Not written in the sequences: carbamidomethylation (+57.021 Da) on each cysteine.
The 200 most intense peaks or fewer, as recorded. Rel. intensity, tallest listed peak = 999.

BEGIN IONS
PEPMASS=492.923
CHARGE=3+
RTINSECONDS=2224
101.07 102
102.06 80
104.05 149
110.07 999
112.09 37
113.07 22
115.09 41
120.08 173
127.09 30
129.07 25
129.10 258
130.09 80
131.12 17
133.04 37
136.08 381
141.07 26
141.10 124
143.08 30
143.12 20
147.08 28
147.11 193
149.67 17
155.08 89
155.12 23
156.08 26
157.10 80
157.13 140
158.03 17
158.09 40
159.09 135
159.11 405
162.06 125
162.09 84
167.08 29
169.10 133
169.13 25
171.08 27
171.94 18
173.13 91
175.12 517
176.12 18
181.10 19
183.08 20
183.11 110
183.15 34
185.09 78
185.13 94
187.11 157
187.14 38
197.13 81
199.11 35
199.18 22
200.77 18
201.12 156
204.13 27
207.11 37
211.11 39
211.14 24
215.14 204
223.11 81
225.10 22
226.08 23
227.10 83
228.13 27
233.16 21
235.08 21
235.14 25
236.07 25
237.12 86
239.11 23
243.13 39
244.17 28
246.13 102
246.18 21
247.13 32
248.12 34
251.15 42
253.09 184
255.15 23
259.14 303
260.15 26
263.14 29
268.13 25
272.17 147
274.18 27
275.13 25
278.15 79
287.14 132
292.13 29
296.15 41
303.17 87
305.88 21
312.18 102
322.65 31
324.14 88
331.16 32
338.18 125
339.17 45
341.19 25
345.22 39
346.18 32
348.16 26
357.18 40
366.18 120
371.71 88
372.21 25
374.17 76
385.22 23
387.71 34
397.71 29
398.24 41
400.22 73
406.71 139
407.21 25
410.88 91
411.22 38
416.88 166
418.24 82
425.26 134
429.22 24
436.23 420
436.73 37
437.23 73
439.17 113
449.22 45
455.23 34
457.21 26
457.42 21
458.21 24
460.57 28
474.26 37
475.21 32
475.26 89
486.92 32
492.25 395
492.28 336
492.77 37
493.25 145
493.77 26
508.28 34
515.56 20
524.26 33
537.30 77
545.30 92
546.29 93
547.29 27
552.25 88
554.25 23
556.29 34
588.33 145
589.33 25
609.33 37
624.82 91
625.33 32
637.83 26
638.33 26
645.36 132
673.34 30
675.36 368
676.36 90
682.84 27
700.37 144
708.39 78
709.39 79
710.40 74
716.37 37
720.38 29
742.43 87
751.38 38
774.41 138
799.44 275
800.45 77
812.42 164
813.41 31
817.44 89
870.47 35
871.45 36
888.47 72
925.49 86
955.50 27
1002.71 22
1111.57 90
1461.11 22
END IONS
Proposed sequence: LDHWIHSYLHR
Probability: 99%
Molecular formula: C69H97N21O16 | Monoisotopic mass: 1475.7422 Da | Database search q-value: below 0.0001 | From protein: 1-phosphatidylinositol 4,5-bisphosphate phosphodiesterase delta-3 (PLCD3, Q8N3E9) | Protein positions: 183-193 | Species: Homo sapiens | Precursor neutral mass: 1475.747 Da
Peak labels:
  110.07 imm. H
  175.12 y1
  136.08 imm. Y
  675.36 y5
  416.88 y9^3
  812.42 y6
  201.12 a2
  588.33 y4
  406.71 y6^2
  159.09 imm. W
  425.26 y3
  338.18 y5^2
  366.18 b3
  439.17 int. DHW
  312.18 y2
  624.82 y9^2
  1111.57 y8
  676.36 y5 iso1
  552.25 b4
  925.49 y7
  437.23 int. HWI
  158.09 y1-17
  211.11 b2-18
  112.09 imm. R-17
  556.29 y8^2
  524.26 a4
  486.92 precursor-18^3
  813.41 y6 iso1
  673.34 y10-18^2
  397.71 y6-18^2
  348.16 b3-18
  589.33 y4 iso1
  407.21 y6^2 iso1
  176.12 y1 iso1
Apparently also in the isolation window: IAGPGLGSGVR [z=2] - b2 185.13, y4 418.24, y5 475.26, y7 645.36, y9 799.44, y10 870.47

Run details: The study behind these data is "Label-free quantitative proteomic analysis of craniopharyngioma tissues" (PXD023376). Origin (species): Homo sapiens. Experimental condition: material: tumor tissue; clinical group: papillary craniopharyngioma. For digestion, trypsin was used. Peptides were fragmented with HCD and the spectra were recorded on Q Exactive Plus.